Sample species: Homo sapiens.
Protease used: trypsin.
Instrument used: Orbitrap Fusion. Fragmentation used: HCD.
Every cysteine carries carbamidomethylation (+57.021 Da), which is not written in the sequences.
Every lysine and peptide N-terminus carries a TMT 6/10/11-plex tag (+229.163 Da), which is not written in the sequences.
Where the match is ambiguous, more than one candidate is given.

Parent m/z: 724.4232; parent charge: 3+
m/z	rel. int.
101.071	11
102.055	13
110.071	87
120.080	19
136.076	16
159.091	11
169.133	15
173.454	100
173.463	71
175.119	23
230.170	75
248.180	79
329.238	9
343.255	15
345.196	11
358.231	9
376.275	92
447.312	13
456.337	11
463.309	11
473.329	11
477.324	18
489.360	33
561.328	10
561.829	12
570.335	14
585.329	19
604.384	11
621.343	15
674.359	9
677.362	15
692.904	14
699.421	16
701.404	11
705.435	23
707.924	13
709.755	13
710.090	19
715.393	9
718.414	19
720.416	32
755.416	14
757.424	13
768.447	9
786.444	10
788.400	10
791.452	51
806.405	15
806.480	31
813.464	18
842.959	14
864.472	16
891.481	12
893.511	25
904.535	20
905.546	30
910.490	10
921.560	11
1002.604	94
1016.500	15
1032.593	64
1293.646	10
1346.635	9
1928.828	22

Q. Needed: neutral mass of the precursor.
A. First m/z − 1.00728, then × 3: 2170.248 Da.

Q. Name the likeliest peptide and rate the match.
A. DYIVALQHPVTTDIK (99%)

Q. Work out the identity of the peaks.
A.
101.071: imm(Q)
110.071: imm(H)
136.076: imm(Y)
230.170: cleaved tag
345.196: b1
376.275: y1
489.360: y2
561.328: y8-H2O++
561.829: y8-H2O++ isotope
570.335: y8++
585.329: b8++
604.384: y3
621.343: b3
705.435: y4
718.414: p-H2O+++
720.416: b4
791.452: b5
806.480: y5
904.535: b6
905.546: y6
1002.604: y7
1032.593: b7